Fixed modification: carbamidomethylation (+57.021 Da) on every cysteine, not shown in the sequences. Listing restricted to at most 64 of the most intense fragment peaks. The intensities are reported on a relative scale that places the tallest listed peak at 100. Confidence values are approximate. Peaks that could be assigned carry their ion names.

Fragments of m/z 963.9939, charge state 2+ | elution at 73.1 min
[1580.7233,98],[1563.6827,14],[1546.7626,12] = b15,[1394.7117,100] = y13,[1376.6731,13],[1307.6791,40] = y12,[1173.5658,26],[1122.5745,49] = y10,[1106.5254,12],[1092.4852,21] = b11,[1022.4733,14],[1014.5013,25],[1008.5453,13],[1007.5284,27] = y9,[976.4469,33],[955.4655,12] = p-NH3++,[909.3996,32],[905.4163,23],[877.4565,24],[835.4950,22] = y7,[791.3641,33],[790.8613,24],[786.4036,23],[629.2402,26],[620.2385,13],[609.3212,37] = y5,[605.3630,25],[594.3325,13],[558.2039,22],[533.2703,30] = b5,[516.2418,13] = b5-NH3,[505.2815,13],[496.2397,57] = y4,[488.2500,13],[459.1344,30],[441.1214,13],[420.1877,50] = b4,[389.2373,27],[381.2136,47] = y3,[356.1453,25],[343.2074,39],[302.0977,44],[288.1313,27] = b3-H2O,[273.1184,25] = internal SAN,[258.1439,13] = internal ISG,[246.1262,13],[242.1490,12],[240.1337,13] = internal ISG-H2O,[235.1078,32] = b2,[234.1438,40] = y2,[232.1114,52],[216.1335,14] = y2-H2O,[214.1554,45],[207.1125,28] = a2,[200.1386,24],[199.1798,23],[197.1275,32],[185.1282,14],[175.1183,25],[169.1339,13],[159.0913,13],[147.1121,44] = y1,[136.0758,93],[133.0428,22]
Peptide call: FSANISGKDGDLLLDFSK
Conf.: firm, 99%
Also possible: none
Formula: C86H135N21O29; Calculated monoisotopic mass: 1925.9735 Da; Backbone bonds with an ion: 12 of 17; Source protein: Glucose-6-phosphate isomerase (DPMN_173383, A0A9D4E2K9); Taxon: Dreissena polymorpha; Stretches of unproven order: F1-S2, A3-N4, G7-K8, G10-D11

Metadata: Organism(s): Dreissena polymorpha. Protease for the digest: trypsin. The instrument was Q Exactive.